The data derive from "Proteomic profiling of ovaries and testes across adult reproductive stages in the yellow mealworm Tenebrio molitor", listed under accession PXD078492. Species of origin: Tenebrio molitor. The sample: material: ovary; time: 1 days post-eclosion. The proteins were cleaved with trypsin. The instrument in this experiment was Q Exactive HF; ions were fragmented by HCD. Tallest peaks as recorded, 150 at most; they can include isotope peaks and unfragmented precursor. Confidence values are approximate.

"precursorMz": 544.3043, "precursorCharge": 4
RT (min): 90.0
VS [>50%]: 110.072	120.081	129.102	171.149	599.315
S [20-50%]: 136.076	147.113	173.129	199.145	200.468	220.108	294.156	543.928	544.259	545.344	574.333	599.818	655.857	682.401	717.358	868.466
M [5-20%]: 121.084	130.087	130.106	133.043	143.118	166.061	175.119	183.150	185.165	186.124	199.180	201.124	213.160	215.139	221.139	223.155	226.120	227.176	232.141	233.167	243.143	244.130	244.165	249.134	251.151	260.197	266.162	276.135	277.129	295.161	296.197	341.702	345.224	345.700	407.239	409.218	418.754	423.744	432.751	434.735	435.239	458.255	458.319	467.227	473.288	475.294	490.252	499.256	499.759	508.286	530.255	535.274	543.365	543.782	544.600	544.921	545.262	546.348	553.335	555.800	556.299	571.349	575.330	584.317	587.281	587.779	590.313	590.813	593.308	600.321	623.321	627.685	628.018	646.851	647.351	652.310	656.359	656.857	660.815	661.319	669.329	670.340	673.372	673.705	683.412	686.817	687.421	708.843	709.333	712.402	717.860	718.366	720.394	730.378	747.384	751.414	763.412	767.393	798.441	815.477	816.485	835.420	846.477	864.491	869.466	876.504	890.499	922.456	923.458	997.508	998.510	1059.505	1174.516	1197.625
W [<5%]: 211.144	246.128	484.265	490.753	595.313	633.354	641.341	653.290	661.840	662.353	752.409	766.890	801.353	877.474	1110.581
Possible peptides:
* [+57.0215]-VHITDKLISLEGEHSIIGR: possible
* VH[+57.0215]ITDKLISLEGEHSIIGR: unlikely
The peaks do not settle the modification site.
Measured neutral mass: 2173.188 Da
Labelled peaks, taking the likeliest candidate:
imm H 110.072
a1 129.102
a1 M+1 130.106
int(IS-28) 173.129
y1 175.119
int(LI-28) 199.180
int(IS) 201.124
int(IT) 215.139
int(HI-28) 223.155
int(LI) 227.176
y2 232.141
int(DK) 244.130
int(HI) 251.151
a2 266.162
b2 294.156
b2 M+1 295.161
y6^2 341.702
y3 345.224
b3 407.239
b7-18^2 423.744
b7^2 432.751
y8^2 434.735
y8^2 M+1 435.239
int(HITD) 467.227
y9-18^2 490.252
y9-18^2 M+1 490.753
y9^2 499.256
y9^2 M+1 499.759
b4 508.286
y10^2 555.800
y10^2 M+1 556.299
y11-18^2 590.313
y11-18^2 M+1 590.813
y11^2 599.315
y11^2 M+1 599.818
y11^2 M+2 600.321
b5 623.321
y17^3 627.685
y17^3 M+1 628.018
y12-18^2 646.851
y12-17^2 647.351
y12^2 655.857
y12^2 M+1 656.359
y12^2 M+2 656.857
y18^3 673.372
y18^3 M+1 673.705
y6 682.401
y13^2 712.402
b6 751.414
b7-18 846.477
b7 864.491
y8 868.466
y8 M+1 869.466
y9 997.508
y9 M+1 998.510
y10 1110.581
y11 1197.625